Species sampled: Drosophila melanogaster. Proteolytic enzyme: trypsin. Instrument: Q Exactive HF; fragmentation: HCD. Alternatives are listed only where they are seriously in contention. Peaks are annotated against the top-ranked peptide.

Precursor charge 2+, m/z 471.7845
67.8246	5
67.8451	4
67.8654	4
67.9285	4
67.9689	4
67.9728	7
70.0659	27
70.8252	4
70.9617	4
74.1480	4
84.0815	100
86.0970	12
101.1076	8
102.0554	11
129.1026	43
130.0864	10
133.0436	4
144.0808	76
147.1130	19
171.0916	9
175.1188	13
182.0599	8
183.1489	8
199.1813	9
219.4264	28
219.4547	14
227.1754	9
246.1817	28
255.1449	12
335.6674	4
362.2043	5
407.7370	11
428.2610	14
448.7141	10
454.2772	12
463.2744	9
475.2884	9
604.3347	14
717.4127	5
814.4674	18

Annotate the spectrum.
m/z 70.0659: imm P
m/z 84.0815: imm K-17
m/z 86.0970: imm L/I
m/z 101.1076: a1
m/z 102.0554: imm E
m/z 129.1026: y1-18
m/z 130.0864: y1-17
m/z 147.1130: y1
m/z 362.2043: y4
m/z 407.7370: y8^2
m/z 463.2744: prec-17^2
m/z 475.2884: y5
m/z 604.3347: y6
m/z 717.4127: y7
m/z 814.4674: y8

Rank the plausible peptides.
KPIEIGGTK (prob. 99%)

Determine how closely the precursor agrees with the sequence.
The calculated m/z comes out at 471.7846, for an error of -0.1 ppm.

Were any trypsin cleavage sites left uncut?
None were missed.

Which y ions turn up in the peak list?
y1, y4, y5, y6, y7 and y8.